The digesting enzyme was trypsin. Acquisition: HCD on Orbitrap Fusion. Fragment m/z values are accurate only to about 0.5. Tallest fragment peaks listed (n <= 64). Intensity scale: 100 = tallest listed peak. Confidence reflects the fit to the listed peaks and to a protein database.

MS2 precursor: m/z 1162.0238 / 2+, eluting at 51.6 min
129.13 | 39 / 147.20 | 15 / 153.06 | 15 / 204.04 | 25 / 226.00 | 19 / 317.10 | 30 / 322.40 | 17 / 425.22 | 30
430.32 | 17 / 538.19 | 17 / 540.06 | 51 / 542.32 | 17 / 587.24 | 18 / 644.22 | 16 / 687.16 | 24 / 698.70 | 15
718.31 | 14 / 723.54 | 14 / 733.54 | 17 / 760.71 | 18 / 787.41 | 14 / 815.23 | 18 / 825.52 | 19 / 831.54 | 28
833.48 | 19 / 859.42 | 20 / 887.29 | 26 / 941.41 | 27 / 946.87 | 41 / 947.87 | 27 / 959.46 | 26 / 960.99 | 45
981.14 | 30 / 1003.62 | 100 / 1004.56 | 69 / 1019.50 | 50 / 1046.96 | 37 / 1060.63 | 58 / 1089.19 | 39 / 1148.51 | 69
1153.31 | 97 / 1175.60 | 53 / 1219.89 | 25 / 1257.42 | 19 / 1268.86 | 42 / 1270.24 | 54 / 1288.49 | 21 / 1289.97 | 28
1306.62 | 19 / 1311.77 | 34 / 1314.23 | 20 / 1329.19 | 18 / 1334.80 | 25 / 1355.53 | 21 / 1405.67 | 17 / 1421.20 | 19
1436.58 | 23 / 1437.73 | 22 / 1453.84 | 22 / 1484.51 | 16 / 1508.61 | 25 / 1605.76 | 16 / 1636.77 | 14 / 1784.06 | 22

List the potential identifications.
TGEHDFGAAFDGDGDRNMILGK
Assignment confidence: 99%

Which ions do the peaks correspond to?
147.20 -> y1, 204.04 -> y2, 317.10 -> y3, 430.32 -> y4, 831.54 -> y7, 1003.62 -> y9, 1175.60 -> y11, 1437.73 -> y13, 1508.61 -> y14, 1636.77 -> y16, 1784.06 -> y17, 425.22 -> b4, 540.06 -> b5, 687.16 -> b6, 815.23 -> b8, 1148.51 -> b11, 1060.63 -> b20^2, 1089.19 -> b21^2, 129.13 -> y1-H2O, 787.41 -> a8, 1153.31 -> parent-H2O^2, 1004.56 -> y9 iso1